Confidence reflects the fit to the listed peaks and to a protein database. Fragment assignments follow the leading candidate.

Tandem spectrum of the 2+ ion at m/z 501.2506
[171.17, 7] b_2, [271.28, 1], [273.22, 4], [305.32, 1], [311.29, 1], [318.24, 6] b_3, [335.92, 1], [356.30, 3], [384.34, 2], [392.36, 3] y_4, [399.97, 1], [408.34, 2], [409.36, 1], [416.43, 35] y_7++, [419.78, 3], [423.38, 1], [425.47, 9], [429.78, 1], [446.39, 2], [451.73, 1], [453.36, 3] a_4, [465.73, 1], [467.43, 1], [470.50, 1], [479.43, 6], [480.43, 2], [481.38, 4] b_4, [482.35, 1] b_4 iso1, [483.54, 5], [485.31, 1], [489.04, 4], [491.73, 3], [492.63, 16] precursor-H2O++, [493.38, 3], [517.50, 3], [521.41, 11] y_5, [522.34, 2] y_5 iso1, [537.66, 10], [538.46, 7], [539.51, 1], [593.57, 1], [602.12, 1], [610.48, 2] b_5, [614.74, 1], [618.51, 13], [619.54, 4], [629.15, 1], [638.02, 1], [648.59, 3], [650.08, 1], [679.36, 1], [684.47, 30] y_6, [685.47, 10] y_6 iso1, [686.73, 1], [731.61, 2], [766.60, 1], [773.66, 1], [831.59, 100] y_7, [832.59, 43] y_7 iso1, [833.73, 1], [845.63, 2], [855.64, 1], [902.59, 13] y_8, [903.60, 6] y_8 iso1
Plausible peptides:
1) VAFYESTGK [very strong]
Precursor mass error: +0.1 ppm | Observed mass: 1000.487 Da | Stretches of unproven order: S6-K9

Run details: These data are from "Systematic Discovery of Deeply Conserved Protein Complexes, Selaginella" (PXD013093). Species: Selaginella moellendorffii. Recorded for this sample: run type: fraction series; material: green tissue; extract: native protein extract, size exclusion chromatography; fraction: SEC fraction 26. Protease used: trypsin. The instrument was Orbitrap Fusion Lumos. Expect fragment mass errors of up to 0.5 m/z.